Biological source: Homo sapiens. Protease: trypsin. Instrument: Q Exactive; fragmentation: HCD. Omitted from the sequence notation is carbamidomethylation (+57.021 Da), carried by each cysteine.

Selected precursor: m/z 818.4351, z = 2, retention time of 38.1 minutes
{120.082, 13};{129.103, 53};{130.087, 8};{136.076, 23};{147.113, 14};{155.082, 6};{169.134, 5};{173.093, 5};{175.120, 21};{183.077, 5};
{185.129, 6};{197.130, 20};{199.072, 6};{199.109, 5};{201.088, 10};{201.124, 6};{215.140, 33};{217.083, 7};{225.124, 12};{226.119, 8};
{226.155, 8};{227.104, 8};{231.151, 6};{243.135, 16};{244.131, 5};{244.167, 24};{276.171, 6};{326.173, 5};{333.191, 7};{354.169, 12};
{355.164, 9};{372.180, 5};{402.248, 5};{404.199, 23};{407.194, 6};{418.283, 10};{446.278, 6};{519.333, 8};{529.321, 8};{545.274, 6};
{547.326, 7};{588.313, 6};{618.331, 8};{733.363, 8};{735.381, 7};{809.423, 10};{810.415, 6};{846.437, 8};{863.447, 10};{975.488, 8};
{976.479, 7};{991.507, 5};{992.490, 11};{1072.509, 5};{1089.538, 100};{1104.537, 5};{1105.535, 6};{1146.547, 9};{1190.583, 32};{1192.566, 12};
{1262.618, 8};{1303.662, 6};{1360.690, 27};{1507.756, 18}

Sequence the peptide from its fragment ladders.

With a charge of 2+, the precursor at m/z 818.4351 amounts to 1634.856 Da as a neutral molecule.

For the y series, read from the C-terminus and start from water plus a proton (19.018):
y1 175.120: +156.102 = R
y3 402.248: +227.128 = a mass that would fit A + R, or L/I + N, or Q + V
y? 588.313: +186.065 = a mass that would fit W, or A + D, or E + G
y? 735.381: +147.068 = F
y? 863.447: +128.066 = Q
y? 992.490: +129.043 = E
y? 1089.538: +97.048 = P
y? 1190.583: +101.045 = T
y? 1303.662: +113.079 = L/I
y? 1360.690: +57.028 = G
y? 1507.756: +147.066 = F
From the final y ion to the full peptide (MH+): 128.11 = K

The b-ion series, read from the N-terminus, with a start of 1.007 (one proton):
b2 276.171: +275.164 = a mass that would fit F + K
b3 333.191: +57.020 = G
b4 446.278: +113.087 = L/I
b5 547.326: +101.048 = T

Putting the steps together: KFGLTPEQF<186.065><227.128>R. This is not a full sequence. L stands for leucine or isoleucine, which have the same mass.

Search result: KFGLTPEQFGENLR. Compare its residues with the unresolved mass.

186.065: GE, 186.064 by calculation
227.128: NL, 227.127 by calculation
Its calculated mass is 1634.842 Da, and the precursor gives 1634.856.

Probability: 99%
Labelled peaks: 1089.538 y9 | 215.140 int(LT) | 1190.583 y10 | 1360.690 y12 | 175.120 y1 | 197.130 int(LT-H2O) | 1507.756 y13 | 120.082 Imm-F | 992.490 y8 | 418.283 a4 | 863.447 y7 | 809.423 prec-H2O^2 | 355.164 int(PEQ) | 529.321 b5-H2O | 519.333 a5 | 227.104 int(PE) | 735.381 y6 | 547.326 b5 | 333.191 b3 | 276.171 b2 | 1303.662 y11 | 588.313 y5 | 446.278 b4 | 545.274 y9^2 | 199.109 int(TP) | 1072.509 y9-NH3 | 402.248 y3